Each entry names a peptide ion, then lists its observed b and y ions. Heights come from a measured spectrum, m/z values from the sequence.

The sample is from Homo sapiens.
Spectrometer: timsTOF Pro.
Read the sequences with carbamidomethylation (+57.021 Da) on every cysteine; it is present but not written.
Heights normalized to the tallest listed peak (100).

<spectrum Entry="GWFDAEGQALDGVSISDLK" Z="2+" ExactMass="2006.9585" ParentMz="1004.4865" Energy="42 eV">
<mzs>260.197 462.256 577.241 662.372 706.283 761.440 818.462 933.489</mzs>
<intensities>100 81 96 78 54 77 64 39</intensities>
<annotation>"y2" "y4" "b5" "y6" "b6" "y7" "y8" "y9"</annotation>
</spectrum>

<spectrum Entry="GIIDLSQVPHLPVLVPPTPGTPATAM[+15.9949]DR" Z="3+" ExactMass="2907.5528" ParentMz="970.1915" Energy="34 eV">
<mzs>664.319 713.853 741.938 777.356 791.472 826.467 1032.478 1230.578</mzs>
<intensities>23 37 100 42 68 29 14 68</intensities>
<annotation>"y13^2" "y14^2" "b14^2" "y7" "b15^2" "b8" "y10" "y12"</annotation>
</spectrum>

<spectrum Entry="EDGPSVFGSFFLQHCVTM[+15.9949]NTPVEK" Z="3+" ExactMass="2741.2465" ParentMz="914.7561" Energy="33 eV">
<mzs>276.155 472.277 486.183 573.324 585.251 666.308 687.367 730.337 732.320 786.879 834.403 860.413 876.373 1005.974 1034.519 1079.508 1129.043 1172.559 1194.549 1331.608</mzs>
<intensities>55 28 34 13 74 54 5 45 61 47 100 25 23 33 37 48 39 36 32 25</intensities>
<annotation>"y2" "y4" "b5" "y5" "b6" "y11^2" "y6" "y12^2" "b7" "y13^2" "y7" "y14^2" "b9" "y17^2" "y9" "y18^2" "y19^2" "y20^2" "y10" "y11"</annotation>
</spectrum>

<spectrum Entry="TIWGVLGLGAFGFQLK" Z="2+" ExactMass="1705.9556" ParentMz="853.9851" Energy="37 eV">
<mzs>388.255 458.240 557.308 592.345 670.392 727.414 739.414 840.498 867.472 1037.578 1150.662</mzs>
<intensities>56 51 78 53 74 43 62 29 35 100 57</intensities>
<annotation>"y3" "b4" "b5" "y5" "b6" "b7" "y6" "b8" "y8" "y10" "y11"</annotation>
</spectrum>

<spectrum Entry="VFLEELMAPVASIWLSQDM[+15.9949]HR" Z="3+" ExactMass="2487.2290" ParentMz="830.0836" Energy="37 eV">
<mzs>247.144 360.228 395.169 459.213 489.271 574.240 601.293 618.313 644.809 680.327 702.299 731.397 778.388 789.331 813.906 862.438 879.427 902.415 933.475 935.969 1000.490 1065.011 1088.494 1121.553 1288.610 1359.647 1555.769</mzs>
<intensities>77 44 100 69 90 31 29 59 55 15 47 21 35 38 75 34 63 28 20 59 27 54 59 57 14 25 18</intensities>
<annotation>"b2" "b3" "y6^2" "y3" "b4" "y4" "y9^2" "b5" "y10^2" "y11^2" "y5" "b6" "y13^2" "y6" "y14^2" "b7" "y15^2" "y7" "b8" "y16^2" "y17^2" "y18^2" "y8" "y19^2" "y10" "y11" "y13"</annotation>
</spectrum>

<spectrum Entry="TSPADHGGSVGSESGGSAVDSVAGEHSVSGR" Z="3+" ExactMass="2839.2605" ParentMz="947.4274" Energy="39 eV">
<mzs>418.241 609.263 642.332 685.837 735.808 771.327 771.374 820.861 828.396 899.433 1099.975</mzs>
<intensities>10 73 79 100 62 91 61 77 87 58 83</intensities>
<annotation>"y4" "b6" "y6" "y14^2" "b17^2" "b18^2" "y7" "b19^2" "y8" "y9" "b25^2"</annotation>
</spectrum>